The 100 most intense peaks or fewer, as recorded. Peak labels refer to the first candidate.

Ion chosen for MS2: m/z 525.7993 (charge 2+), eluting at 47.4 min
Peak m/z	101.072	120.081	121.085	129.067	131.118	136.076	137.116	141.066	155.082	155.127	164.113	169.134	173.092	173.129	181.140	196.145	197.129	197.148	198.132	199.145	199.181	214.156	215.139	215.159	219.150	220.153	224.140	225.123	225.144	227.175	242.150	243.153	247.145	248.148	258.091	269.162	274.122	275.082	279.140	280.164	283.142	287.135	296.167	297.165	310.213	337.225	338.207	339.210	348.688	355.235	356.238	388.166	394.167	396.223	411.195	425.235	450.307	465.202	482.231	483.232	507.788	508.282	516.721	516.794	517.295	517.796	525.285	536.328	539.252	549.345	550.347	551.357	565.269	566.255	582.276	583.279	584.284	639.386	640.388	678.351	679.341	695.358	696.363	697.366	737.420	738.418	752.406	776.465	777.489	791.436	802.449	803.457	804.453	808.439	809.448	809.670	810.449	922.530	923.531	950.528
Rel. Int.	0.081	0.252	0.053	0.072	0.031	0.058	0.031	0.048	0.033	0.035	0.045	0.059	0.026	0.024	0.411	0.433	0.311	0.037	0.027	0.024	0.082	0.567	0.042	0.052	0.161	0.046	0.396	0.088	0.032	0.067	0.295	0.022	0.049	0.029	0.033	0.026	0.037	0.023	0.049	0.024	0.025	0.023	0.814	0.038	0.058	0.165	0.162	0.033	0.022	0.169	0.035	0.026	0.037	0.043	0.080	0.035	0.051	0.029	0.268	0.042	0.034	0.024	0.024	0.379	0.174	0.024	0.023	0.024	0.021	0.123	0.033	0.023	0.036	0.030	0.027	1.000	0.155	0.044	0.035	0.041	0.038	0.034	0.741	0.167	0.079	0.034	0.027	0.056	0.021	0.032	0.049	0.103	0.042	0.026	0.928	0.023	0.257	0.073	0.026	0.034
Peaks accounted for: 181.140 (y1 +R[Label:13C(6)]), 296.167 (y2 +D), 411.195 (y3 +D), 482.231 (y4 +A), 583.279 (y5 +T), 696.363 (y6 +L), 348.688 (y6 2+), 809.448 (y7 +L), 922.530 (y8 +L), 242.150 (b2 +QL), 355.235 (b3 +L), 164.113 (y1-NH3), 279.140 (y2-NH3), 394.167 (y3-NH3), 465.202 (y4-NH3), 565.269 (y5-H2O), 566.255 (y5-NH3), 678.351 (y6-H2O), 679.341 (y6-NH3), 791.436 (y7-H2O), 396.223 (y7-H2O 2+), 224.140 (b2-H2O), 225.123 (b2-NH3), 337.225 (b3-H2O), 338.207 (b3-NH3), 450.307 (b4-H2O), 551.357 (b5-H2O), 737.420 (b7-H2O), 101.072 (a1), 214.156 (a2), 516.794 (parent-H2O 2+), 155.082 (TA-H2O internal), 173.092 (TA internal), 197.129 (LT-H2O internal), 199.181 (LL-CO internal), 215.139 (LT internal), 227.175 (LL internal), 198.132 (LT-H2O internal isotope), 215.159 (a2 isotope), 225.144 (b2-H2O isotope), 243.153 (b2 isotope), 339.210 (b3-NH3 isotope), 356.238 (b3 isotope), 483.232 (y4 isotope), 517.295 (parent-H2O 2+ isotope), 517.796 (parent-H2O 2+ 2nd isotope), 584.284 (y5 isotope), 697.366 (y6 isotope), 738.418 (b7-H2O isotope), 810.449 (y7 isotope), 923.531 (y8 isotope)
ID: QLLLTADDR[Label:13C(6)] (0.99)
Modified residues: a heavy SILAC label on R9; Formula: C38[13C]6H77N13O16; Monoisotopic mass: 1049.5813 Da; Error: +2.7 ppm; Intensity explained: 77%; Cleavages seen: 8 of 8; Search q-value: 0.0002; Source protein: Fructose-bisphosphate aldolase A (ALDOA, P04075); Position in protein: 61-69; Protein's organism: Homo sapiens; Precursor neutral mass: 1049.584 Da; Order not fixed by the main ion series: none

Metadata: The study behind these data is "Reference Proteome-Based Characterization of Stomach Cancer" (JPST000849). Sampled organism(s): Homo sapiens. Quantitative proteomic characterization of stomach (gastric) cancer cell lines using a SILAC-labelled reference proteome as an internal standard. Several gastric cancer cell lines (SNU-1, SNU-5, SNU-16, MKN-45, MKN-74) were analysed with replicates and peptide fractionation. Enzyme used for proteolysis: trypsin. Mass spectrometer Q Exactive, fragmentation HCD.